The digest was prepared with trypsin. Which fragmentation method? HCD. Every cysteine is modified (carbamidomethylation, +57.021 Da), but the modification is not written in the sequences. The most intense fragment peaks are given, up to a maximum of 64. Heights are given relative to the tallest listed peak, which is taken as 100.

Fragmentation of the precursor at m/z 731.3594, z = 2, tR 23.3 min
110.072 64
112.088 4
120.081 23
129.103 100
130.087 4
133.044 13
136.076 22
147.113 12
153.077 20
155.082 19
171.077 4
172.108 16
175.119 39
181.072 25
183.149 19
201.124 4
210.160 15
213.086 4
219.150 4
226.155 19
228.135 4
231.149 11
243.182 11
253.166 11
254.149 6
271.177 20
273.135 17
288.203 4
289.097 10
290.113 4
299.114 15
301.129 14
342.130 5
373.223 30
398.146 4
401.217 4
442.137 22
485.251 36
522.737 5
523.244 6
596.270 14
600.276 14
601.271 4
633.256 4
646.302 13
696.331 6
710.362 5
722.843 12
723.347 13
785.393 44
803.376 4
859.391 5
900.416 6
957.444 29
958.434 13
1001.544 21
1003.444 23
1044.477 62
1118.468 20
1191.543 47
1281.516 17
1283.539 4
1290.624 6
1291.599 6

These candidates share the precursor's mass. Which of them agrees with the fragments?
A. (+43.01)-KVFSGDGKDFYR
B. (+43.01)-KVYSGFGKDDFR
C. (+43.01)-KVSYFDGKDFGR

Pick A, (+43.01)-KVFSGDGKDFYR. Matching b and y ions: 13 for A, 6 for B and 6 for C.

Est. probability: 99%
Labelled peaks: y1 at 175.119, y3 at 485.251, y4 at 600.276, y6 at 785.393, y7 at 900.416, y8 at 957.444, y9 at 1044.477, y9 2+ at 522.737, y10 at 1191.543, y10 2+ at 596.270, y11 at 1290.624, b1 at 172.108, b2 at 271.177, y5-H2O at 710.362, b2-H2O at 253.166, b2-NH3 at 254.149, b3-NH3 at 401.217, a2 at 243.182, p-NH3 2+ at 722.843, immonium R-NH3 at 112.088, immonium F at 120.081, immonium Y at 136.076, p-NH3 2+ iso1 at 723.347